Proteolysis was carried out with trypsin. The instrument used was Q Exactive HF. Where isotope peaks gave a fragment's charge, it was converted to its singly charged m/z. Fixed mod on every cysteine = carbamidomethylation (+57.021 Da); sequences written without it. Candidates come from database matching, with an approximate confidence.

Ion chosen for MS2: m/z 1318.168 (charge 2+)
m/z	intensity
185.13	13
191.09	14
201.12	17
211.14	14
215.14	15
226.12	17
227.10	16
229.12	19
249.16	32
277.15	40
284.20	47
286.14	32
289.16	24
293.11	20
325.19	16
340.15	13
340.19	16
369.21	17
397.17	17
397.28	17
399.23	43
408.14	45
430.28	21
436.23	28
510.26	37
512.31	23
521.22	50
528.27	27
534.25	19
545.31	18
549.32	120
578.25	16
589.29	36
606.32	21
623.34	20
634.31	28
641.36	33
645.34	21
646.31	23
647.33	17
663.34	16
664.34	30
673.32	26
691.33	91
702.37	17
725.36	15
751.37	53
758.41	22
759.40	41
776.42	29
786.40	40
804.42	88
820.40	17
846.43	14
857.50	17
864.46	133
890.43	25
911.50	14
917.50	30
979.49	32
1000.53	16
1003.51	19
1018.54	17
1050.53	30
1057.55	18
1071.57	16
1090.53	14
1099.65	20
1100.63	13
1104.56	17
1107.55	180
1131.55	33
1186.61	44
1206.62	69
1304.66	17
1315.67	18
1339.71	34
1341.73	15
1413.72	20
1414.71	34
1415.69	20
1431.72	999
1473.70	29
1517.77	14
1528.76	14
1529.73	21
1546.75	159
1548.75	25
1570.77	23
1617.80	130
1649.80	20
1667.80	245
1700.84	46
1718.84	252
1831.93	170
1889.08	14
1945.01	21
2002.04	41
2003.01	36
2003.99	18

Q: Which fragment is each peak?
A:
289.16  y2+
436.23  y3+
549.32  y4+
664.34  y5+
751.37  y6+
864.46  y7+
979.49  y8+
1050.53  y9+
1107.55  y10+
1206.62  y11+
1431.72  y13+
1546.75  y14+
1617.80  y15+
1718.84  y16+
1831.93  y17+
1945.01  y18+
2002.04  y19+
277.15  b2+
521.22  b4+
634.31  b5+
691.33  b6+
804.42  b7+
917.50  b8+
1018.54  b9+
1413.72  y13-H2O+
1414.71  y13-NH3+
1529.73  y14-NH3+
1700.84  y16-H2O+
673.32  b6-H2O+
786.40  b7-H2O+
1000.53  b9-H2O+
1071.57  b10-H2O+
1186.61  b11-H2O+
249.16  a2+
606.32  a5+
663.34  a6+
776.42  a7+
201.12  int. LS
215.14  int. LT
226.12  int. PQ
229.12  int. DL
284.20  int. LGL
286.14  int. DLG
293.11  int. YE
325.19  int. PQV
397.28  int. LGLL
399.23  int. DLGL
408.14  int. YED

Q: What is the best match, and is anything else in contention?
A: {"LYEDLGLLTADPQVGADLSDLFNR": "99%"}

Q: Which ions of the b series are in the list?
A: b2, b4, b5, b6, b7, b8 and b9.

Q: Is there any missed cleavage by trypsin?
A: Zero missed sites.

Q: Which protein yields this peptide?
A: Polyphosphate kinase (ppk, A0ABY3Z0C2), residues 569 to 592.